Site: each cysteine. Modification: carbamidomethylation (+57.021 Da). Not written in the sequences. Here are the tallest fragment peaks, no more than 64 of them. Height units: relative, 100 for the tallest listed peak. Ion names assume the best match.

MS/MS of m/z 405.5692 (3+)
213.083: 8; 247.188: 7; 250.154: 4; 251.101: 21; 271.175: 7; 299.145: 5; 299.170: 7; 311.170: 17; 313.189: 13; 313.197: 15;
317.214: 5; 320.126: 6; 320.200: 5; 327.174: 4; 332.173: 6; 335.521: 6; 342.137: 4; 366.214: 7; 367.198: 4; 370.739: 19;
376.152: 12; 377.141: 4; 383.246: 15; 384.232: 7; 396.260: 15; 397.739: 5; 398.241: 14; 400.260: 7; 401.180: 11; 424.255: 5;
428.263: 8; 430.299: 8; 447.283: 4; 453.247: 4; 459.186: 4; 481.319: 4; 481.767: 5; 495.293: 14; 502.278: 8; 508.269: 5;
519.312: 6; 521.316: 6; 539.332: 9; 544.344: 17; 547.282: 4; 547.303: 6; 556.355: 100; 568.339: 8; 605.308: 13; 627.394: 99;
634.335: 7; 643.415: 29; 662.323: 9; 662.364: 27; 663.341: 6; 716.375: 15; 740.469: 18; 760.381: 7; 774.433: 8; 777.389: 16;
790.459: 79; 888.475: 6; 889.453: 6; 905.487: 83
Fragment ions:
  556.355 y5
  627.394 y6 +A
  790.459 y7 +Y
  905.487 y8 +D
  453.247 y8^2
  539.332 y5-NH3
  313.197 int(GVR)
  376.152 int(PDY)
Candidate: LVPDYAGVRPK
Probability correct: 0.99
Modified residues: none
Precursor error: +3.2 ppm
Matched intensity: 44%
From protein: Aminobutyraldehyde dehydrogenase (CCNA_03278, A0A0H3CB81)
Species: Caulobacter vibrioides
Neutral mass: 1213.686 Da
Likely interfering peptide: APVNIAVK/2 at m/z 406.25, with b5 495.293, y5 544.344, y6 643.415, y7 740.469

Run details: The sample comes from Caulobacter vibrioides NA1000. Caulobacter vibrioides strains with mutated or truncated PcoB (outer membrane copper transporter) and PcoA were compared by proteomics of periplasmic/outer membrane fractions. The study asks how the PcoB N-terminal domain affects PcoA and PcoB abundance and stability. Sample conditions: strain: NA1000; medium: PYE. Proteins were digested with trypsin. Source instrument: timsTOF Pro.